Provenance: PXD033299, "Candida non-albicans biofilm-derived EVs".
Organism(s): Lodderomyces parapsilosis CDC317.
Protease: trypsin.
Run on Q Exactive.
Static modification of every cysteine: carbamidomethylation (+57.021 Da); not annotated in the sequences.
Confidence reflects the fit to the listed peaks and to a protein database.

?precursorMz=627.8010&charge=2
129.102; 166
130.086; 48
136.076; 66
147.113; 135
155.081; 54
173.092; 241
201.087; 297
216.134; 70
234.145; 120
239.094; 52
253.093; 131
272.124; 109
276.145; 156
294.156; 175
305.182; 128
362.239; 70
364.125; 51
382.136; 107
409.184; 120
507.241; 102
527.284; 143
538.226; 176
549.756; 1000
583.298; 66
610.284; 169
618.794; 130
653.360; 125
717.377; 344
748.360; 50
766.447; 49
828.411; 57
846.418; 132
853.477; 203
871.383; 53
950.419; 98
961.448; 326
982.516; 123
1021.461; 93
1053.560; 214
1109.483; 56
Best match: GVHDEPISDASK
P(correct): 99%
Precursor error: -1.1 ppm | Intensity explained: 65% | Cleavages seen: 8 of 11 | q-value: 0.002 | Protein: Uncharacterized protein (CPAR2_301150, G8B927) | Position in protein: 271-282 | Specificity: one end was not made by the enzyme | Order not shown by the fragments: G1-V2, P6-I7, S8-D9
Labelled peaks:
y1 +K	147.113
y2 +S	234.145
y3 +A	305.182
y5 +SD	507.241
y7 +PI	717.377
y8 +E	846.418
y9 +D	961.448
y10^2+ +H	549.756
b3 +GVH	294.156
b4 +D	409.184
b5 +E	538.226
b7 +PI	748.360
b9 +SD	950.419
b10 +A	1021.461
y1-NH3	130.086
y2-H2O	216.134
y8-H2O	828.411
b3-H2O	276.145
a2	129.102
precursor-H2O^2+	618.794
HD internal	253.093
HDE-H2O internal	364.125
HDE internal	382.136